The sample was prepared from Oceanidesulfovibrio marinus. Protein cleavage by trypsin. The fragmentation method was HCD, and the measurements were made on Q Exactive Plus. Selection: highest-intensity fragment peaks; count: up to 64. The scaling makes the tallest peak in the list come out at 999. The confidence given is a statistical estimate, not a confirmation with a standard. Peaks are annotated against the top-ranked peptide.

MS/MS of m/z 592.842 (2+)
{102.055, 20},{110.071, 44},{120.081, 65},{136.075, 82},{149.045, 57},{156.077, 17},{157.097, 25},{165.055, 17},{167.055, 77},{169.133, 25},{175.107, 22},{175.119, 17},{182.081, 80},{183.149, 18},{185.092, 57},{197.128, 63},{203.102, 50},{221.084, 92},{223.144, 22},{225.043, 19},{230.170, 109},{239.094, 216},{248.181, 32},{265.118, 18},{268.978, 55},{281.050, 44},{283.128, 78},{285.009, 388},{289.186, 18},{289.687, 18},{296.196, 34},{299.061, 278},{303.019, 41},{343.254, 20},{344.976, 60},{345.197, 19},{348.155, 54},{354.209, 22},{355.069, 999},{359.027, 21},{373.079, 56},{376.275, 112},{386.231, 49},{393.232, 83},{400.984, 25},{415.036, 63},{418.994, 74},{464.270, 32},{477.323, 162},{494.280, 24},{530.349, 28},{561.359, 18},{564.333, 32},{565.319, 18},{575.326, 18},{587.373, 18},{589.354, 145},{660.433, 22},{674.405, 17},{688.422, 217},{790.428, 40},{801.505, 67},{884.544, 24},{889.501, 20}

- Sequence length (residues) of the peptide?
  8 amino acid residues.

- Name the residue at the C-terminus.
  Tyrosine, written Y.

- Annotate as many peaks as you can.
  y1 +Y	182.081
y2 +T	283.128
b1 +[TMT6plex]-Y	393.232
b3 +PV	589.354
b4 +V	688.422
b5 +L	801.505
y2-H2O	265.118
b6-H2O	884.544
a3	561.359
Imm-Y	136.075
whole tag	230.170

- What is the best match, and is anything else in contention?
  1. [TMT6plex]-YPVVLTTY (near certain)

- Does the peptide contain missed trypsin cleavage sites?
  It has none.

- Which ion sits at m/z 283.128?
  It is y2 at m/z 283.128: the last 2 residues (TY), charge 1+.

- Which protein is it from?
  Formate dehydrogenase-N subunit alpha (fdnG, A0ABX6NIA5), residues 877 to 884.

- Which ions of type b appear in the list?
  b1, b3, b4 and b5.